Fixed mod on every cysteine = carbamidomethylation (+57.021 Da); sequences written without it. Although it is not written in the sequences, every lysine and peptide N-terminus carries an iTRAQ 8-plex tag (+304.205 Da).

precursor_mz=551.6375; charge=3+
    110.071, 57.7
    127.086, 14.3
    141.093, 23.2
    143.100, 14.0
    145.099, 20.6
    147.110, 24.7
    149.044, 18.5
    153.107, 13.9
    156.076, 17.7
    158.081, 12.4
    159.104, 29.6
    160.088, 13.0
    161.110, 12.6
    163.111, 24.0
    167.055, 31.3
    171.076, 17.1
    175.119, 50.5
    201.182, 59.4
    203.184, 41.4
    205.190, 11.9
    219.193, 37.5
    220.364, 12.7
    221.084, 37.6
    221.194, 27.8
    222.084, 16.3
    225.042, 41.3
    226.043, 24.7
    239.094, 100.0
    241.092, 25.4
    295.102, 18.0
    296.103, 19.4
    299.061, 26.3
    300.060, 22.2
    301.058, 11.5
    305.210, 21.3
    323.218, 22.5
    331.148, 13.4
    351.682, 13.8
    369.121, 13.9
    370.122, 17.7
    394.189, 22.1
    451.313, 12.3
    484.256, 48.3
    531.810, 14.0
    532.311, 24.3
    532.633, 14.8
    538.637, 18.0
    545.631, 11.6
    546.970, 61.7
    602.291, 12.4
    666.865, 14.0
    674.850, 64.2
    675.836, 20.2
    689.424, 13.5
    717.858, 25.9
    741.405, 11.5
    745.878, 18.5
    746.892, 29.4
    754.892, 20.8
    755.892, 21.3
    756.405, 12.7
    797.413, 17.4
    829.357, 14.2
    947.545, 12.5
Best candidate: SKHEEQMR
How sure: 0.90
Not ruled out: none close
Mods: only the fixed ones | Monoisotopic mass: 1651.8925 Da | Mass error: -1.1 ppm | Explained intensity: 9% | Bond coverage: 2 of 7 | Measured neutral mass: 1651.891 Da
Peak labels:
mz,ion
175.119,y1
829.357,y6
545.631,parent-H2O+++
110.071,imm H

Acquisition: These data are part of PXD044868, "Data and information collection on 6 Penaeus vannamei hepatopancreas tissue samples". Taxon: Penaeus vannamei. The sample: material: hepatopancreas; treatment: white spot syndrome virus infection; time: 12 h post infection. The peptides result from digestion with trypsin. The data come from Q Exactive HF.